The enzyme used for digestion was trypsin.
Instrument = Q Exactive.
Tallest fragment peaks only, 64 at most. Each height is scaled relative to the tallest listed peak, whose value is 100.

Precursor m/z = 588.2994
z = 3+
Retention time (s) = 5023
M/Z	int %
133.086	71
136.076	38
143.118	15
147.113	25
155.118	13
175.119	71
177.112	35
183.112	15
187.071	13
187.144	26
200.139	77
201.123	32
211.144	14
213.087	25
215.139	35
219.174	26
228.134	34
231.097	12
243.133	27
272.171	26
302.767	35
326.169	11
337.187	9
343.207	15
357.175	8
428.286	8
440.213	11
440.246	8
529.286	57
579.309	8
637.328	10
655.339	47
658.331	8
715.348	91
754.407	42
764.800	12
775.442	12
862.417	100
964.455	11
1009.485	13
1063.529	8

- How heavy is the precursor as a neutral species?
  Taking the proton mass 1.00728 off the m/z and then multiplying by 3 gives 1761.876 Da.

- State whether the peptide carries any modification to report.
  No, nothing to report.

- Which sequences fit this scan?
  VPTAATNVFFGEWAPR - strong

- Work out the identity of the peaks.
  y(1) at 175.119; y(2) at 272.171; y(3) at 343.207; y(4) at 529.286; y(5) at 658.331; y(6) at 715.348; y(7) at 862.417; y(8) at 1009.485; b(5) at 440.246; b(7) at 655.339; b(8) at 754.407; b(7)-H2O at 637.328; internal GE at 187.071

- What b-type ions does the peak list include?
  b5, b7 and b8.